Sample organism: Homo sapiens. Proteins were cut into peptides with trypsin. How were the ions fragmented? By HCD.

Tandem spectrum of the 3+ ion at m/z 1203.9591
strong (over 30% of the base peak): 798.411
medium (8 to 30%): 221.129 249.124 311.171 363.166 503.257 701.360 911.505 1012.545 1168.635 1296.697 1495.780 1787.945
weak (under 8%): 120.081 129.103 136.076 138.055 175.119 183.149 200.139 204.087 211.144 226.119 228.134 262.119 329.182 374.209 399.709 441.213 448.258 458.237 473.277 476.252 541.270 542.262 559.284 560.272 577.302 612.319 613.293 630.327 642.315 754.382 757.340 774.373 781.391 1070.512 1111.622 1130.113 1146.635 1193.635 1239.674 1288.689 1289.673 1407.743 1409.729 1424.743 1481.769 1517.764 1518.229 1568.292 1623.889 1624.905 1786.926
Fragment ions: {"175.12": "y1 +R", "503.26": "y5", "701.36": "y7 +PT", "798.41": "y8 +P", "399.71": "y8++", "911.51": "y9 +L", "1012.55": "y10 +T", "1111.62": "y11 +V", "1168.64": "y12 +G", "1239.67": "y13 +A", "1296.70": "y14 +G", "1424.74": "y15 +Q", "1495.78": "y16 +A", "1623.89": "y17 +K", "1786.93": "y18 +Y", "1130.11": "y22++", "1288.69": "y25++ +STE", "1409.73": "y27++ +LE", "1481.77": "y29++ +GS", "249.12": "b2 +TF", "363.17": "b3 +N", "476.25": "b4 +L", "577.30": "b5 +T", "781.39": "y8-NH3", "1407.74": "y15-NH3", "458.24": "b4-H2O", "559.28": "b5-H2O", "560.27": "b5-NH3", "630.33": "b6-H2O", "774.37": "b8-H2O", "221.13": "a2", "448.26": "a4", "183.15": "internal PI-CO", "200.14": "internal KA", "211.14": "internal PI", "228.13": "internal NL", "262.12": "internal FN", "311.17": "internal NLT-H2O", "329.18": "internal NLT", "374.21": "internal PIY", "473.28": "internal PIYV", "120.08": "imm. F", "136.08": "imm. Y", "1624.91": "y17 isotope"}
Peptide matches:
#1 TFNLTAGSLESTEPIYVYKAQGAGVTLPPTPSGSR (confidence 0.99)
PTMs: none
Theoretical neutral mass: 3608.8362 Da
Precursor mass error: +5.3 ppm
Matched intensity: 82%
Cleavages seen: 22 of 34
Protein match: Pyridoxal-dependent decarboxylase domain-containing protein 1 (PDXDC1, Q6P996)
Taxon: Homo sapiens
Order not fixed by the main ion series: T1-F2, G7-S8, L9-E10, S11-E13, P14-V17, P29-T30, P31-S34